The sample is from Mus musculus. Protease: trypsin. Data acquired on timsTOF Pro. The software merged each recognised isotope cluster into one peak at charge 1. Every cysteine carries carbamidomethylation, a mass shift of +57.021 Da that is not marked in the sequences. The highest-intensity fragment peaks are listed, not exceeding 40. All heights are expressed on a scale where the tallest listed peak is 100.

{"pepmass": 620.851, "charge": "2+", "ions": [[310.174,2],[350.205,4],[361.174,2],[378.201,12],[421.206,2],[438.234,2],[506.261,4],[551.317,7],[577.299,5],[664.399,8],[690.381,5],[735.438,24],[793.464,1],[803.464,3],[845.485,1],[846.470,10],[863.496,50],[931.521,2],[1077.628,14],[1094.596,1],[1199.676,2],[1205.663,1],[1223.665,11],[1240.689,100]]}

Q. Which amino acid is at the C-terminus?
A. Lysine [K].

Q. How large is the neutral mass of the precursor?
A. M = (m/z − 1.00728) × 2 = 1239.687 Da.

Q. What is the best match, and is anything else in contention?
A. YK(hib)QALLQYK, probability 90%

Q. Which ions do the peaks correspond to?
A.
310.174,y2+
438.234,y3+
551.317,y4+
664.399,y5+
735.438,y6+
863.496,y7+
1077.628,y8+
378.201,b2+
506.261,b3+
577.299,b4+
690.381,b5+
803.464,b6+
931.521,b7+
1094.596,b8+
421.206,y3-NH3+
846.470,y7-NH3+
361.174,b2-NH3+
350.205,a2+
1240.689,precursor+

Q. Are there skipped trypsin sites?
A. Missed sites: 0.

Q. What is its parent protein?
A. Peptidyl-prolyl cis-trans isomerase FKBP4 (Fkbp4, P30416), residues 286 to 294.

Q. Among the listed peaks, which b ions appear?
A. b2, b3, b4, b5, b6, b7 and b8.

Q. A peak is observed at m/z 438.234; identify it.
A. Peak m/z 438.234 -> y3+: the last 3 residues (QYK), charge 1+.